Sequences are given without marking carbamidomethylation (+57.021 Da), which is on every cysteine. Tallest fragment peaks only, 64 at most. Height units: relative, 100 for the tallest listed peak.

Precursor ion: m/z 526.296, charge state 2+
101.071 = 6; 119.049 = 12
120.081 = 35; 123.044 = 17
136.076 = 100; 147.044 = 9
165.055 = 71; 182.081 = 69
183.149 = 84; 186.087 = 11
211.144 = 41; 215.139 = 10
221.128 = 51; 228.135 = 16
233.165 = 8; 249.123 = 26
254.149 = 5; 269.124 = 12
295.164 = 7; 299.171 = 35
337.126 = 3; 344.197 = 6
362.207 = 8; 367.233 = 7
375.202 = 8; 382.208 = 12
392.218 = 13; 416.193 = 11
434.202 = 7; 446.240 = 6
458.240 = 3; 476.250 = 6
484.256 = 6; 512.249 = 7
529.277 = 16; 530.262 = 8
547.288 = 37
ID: TFINALPIY
Confidence: very strong
Modified residues: none; Formula: C52H78N10O13; Share of listed intensity explained: 74%; Measured neutral mass: 1050.577 Da; Stretches of unproven order: T1-F2
Assigned peaks:
101.071 = 6 ?; 119.049 = 12 ?
120.081 = 35 F immonium; 123.044 = 17 ?
136.076 = 100 Y immonium; 147.044 = 9 ?
165.055 = 71 ?; 182.081 = 69 y1
183.149 = 84 internal LP-CO; 186.087 = 11 internal NA
211.144 = 41 internal LP; 215.139 = 10 ?
221.128 = 51 a2; 228.135 = 16 internal IN
233.165 = 8 ?; 249.123 = 26 b2
254.149 = 5 ?; 269.124 = 12 ?
295.164 = 7 y2; 299.171 = 35 internal INA
337.126 = 3 ?; 344.197 = 6 b3-H2O
362.207 = 8 b3; 367.233 = 7 ?
375.202 = 8 internal FIN; 382.208 = 12 ?
392.218 = 13 y3; 416.193 = 11 ?
434.202 = 7 ?; 446.240 = 6 internal FINA
458.240 = 3 b4-H2O; 476.250 = 6 b4
484.256 = 6 ?; 512.249 = 7 ?
529.277 = 16 b5-H2O; 530.262 = 8 b5-NH3
547.288 = 37 b5

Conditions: Sampled organism(s): Synechococcus elongatus PCC 7942 = FACHB-805. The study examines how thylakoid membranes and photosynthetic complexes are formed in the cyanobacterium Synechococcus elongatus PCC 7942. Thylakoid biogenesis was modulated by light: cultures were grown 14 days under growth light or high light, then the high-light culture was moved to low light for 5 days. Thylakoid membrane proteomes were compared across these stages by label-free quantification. Sample details: strain: PCC 7942; material: isolated thylakoid membranes; genotype: wild type; medium: BG11; treatment: growth light (40 µmol photons m-2 s-1); time: 14 days. Digestion of the proteins employed trypsin. Instrument = Q Exactive.